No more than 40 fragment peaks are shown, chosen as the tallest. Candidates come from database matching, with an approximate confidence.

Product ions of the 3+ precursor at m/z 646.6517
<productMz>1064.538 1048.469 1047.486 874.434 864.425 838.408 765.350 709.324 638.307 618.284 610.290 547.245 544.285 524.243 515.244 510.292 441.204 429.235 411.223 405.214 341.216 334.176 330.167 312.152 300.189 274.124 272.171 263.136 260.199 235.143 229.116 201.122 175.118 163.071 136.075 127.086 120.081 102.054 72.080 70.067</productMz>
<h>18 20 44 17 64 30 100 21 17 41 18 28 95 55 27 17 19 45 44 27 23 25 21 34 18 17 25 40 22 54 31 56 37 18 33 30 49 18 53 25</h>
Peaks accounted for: 175.118 is y1; 544.285 is y5; 1047.486 is y10; 524.243 is y10(2+); 838.408 is y16(2+); 263.136 is b2; 334.176 is b3; 405.214 is b4; 515.244 is y10-H2O(2+); 709.324 is y13-NH3(2+); 874.434 is b8-NH3; 235.143 is a2; 70.067 is imm P; 72.080 is imm V; 102.054 is imm E; 120.081 is imm F; 136.075 is imm Y
Best hit: VYAAVSEK(+43.01)PGDSFPNASR
Confidence in the match: toss-up
Neutral mass: 1936.933 Da

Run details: This one is from Morus alba. Experimental condition: material: suspension culture cells; extract: total protein, phenol extraction, tryptic digest. The digest was prepared with trypsin. Fragment spectra were generated by CID and measured on 6550 iFunnel Q-TOF LC/MS.